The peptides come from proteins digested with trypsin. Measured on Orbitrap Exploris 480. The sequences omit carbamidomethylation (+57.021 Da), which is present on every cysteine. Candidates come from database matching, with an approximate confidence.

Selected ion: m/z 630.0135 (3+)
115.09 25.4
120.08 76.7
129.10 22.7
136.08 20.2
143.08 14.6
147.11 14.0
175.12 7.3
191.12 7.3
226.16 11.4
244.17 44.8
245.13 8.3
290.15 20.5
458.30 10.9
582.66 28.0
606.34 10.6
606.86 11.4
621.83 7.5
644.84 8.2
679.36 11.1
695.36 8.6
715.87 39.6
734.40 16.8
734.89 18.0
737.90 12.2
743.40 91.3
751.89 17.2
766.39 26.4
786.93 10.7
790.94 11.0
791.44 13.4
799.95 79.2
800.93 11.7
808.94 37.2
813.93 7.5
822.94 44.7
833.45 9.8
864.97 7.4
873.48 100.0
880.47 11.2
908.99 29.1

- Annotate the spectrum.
  y1 +K: 147.11
y2 +P: 244.17
y4 +TL: 458.30
y10 2+: 606.86
y13 2+ +GSE: 743.40
y14 2+ +L: 799.95
y15 2+ +F: 873.48
y15 3+: 582.66
y16 2+ +A: 908.99
y16 3+: 606.34
b2 +AA: 143.08
b3 +F: 290.15
b13 2+: 715.87
b14 2+ +T: 766.39
b15 2+ +L: 822.94
y1-H2O: 129.10
y2-H2O: 226.16
y13-H2O 2+: 734.40
y13-NH3 2+: 734.89
y14-H2O 2+: 790.94
y14-NH3 2+: 791.44
y15-NH3 2+: 864.97
b15-H2O 2+: 813.93
a2: 115.09
immonium F: 120.08

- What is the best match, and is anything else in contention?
  AAFLGSEVRLRDDTLPK - high